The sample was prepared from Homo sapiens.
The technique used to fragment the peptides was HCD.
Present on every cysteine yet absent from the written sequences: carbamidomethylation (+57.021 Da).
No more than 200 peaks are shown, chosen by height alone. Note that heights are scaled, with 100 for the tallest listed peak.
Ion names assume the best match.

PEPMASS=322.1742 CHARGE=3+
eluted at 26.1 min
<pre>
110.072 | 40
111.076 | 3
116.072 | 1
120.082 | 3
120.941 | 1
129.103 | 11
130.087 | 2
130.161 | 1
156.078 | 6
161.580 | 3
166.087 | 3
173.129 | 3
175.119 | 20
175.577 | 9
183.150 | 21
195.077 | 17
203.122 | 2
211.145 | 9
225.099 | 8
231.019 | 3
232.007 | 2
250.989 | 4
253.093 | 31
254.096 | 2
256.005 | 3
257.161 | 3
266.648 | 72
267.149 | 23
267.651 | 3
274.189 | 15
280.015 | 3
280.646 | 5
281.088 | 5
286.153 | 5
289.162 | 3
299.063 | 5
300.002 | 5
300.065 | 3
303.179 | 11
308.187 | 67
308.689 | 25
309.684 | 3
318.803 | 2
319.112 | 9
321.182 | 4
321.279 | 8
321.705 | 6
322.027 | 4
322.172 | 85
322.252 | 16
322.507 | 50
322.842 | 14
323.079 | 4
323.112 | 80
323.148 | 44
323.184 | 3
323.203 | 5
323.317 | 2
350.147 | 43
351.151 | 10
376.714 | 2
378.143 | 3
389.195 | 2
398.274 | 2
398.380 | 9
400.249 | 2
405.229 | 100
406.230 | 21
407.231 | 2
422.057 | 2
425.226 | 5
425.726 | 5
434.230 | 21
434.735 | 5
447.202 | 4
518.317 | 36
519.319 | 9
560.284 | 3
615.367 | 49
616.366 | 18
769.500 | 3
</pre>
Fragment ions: 175.119 (y1 +R); 274.189 (y2 +V); 405.229 (y3 +M); 518.317 (y4 +L); 615.367 (y5 +P); 308.187 (y5++); 376.714 (y6++ +H); 434.230 (y7++ +D); 350.147 (b3 +PDH); 175.577 (b3++); 447.202 (b4 +P); 560.284 (b5 +L); 280.646 (b5++); 257.161 (y2-NH3); 425.226 (y7-H2O++); 195.077 (b2-H2O); 322.172 (precursor+++); 183.150 (internal PL-CO); 211.145 (internal PL); 225.099 (internal DH-CO); 253.093 (internal DH); 110.072 (immonium H); 111.076 (immonium H M+1); 254.096 (internal DH M+1); 308.689 (y5++ M+1); 322.507 (precursor+++ M+1); 322.842 (precursor+++ M+2); 351.151 (b3 M+1); 406.230 (y3 M+1); 407.231 (y3 M+2); 425.726 (y7-H2O++ M+1); 434.735 (y7++ M+1); 519.319 (y4 M+1); 616.366 (y5 M+1)
Shortlist:
1) PDHPLMVR [confident]
PTMs: none
Precursor error: +4.9 ppm
Matched intensity: 65%
Cleavages seen: 7 of 7